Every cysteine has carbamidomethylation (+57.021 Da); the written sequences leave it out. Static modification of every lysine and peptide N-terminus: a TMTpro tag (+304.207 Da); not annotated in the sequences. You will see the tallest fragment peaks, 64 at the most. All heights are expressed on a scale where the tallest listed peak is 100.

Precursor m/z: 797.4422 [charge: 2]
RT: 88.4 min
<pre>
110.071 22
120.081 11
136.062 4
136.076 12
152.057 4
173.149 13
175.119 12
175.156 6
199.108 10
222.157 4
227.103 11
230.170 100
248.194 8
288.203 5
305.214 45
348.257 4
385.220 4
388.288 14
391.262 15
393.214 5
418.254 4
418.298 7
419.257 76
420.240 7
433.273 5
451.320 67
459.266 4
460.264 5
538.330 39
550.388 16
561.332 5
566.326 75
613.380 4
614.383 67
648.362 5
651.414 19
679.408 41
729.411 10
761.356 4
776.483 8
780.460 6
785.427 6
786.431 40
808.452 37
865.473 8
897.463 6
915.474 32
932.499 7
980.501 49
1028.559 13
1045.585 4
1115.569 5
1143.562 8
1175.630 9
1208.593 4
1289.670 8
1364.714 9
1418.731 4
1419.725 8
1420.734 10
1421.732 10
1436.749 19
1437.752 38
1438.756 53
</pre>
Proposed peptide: NFIEGDYK
Probability: 99%
PTMs: only the fixed ones
Monoisotopic mass: 1592.8696 Da
Neutral mass: 1592.870 Da
Order not shown by the fragments: none
Ions assigned: 451.320 y1, 614.383 y2, 729.411 y3, 786.431 y4, 915.474 y5, 1028.559 y6, 1175.630 y7, 419.257 b1, 566.326 b2, 679.408 b3, 808.452 b4, 865.473 b5, 980.501 b6, 1143.562 b7, 897.463 y5-H2O, 391.262 a1, 538.330 a2, 651.414 a3, 780.460 a4, 1115.569 a7, 120.081 imm. F, 136.076 imm. Y, 305.214 tag ion

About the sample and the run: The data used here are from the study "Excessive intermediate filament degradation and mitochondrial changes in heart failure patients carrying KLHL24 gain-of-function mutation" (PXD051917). Origin (species): Homo sapiens. Digestion enzyme: trypsin. For these measurements the instrument was Orbitrap Exploris 480 and fragmentation was done by HCD.